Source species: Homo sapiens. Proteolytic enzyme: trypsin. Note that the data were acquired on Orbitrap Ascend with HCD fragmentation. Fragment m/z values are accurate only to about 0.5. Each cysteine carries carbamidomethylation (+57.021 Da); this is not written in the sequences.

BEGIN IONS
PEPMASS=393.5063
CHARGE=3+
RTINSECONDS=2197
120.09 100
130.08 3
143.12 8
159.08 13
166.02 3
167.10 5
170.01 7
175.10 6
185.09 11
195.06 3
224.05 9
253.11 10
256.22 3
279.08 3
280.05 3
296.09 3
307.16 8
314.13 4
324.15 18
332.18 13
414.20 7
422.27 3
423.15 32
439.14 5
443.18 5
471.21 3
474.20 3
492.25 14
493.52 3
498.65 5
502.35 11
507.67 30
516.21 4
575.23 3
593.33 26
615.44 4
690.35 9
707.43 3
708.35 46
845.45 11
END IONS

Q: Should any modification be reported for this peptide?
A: Yep: a heavy SILAC label on R8.

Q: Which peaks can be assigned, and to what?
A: 120.09 is immonium F, 159.08 is immonium W, 185.09 is y1, 314.13 is y2-H2O, 332.18 is y2, 414.20 is y6-H2O++, 423.15 is y6++, 443.18 is a3, 471.21 is b3, 474.20 is y3-H2O, 492.25 is y3, 516.21 is y7++, 593.33 is y4, 690.35 is y5-H2O, 708.35 is y5, 845.45 is y6

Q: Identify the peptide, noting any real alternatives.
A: {"FWHDTCFR(+10)": "confident, 99%"}

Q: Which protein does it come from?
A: Four and a half LIM domains protein 1 (FHL1, Q13642), residues 60 to 67.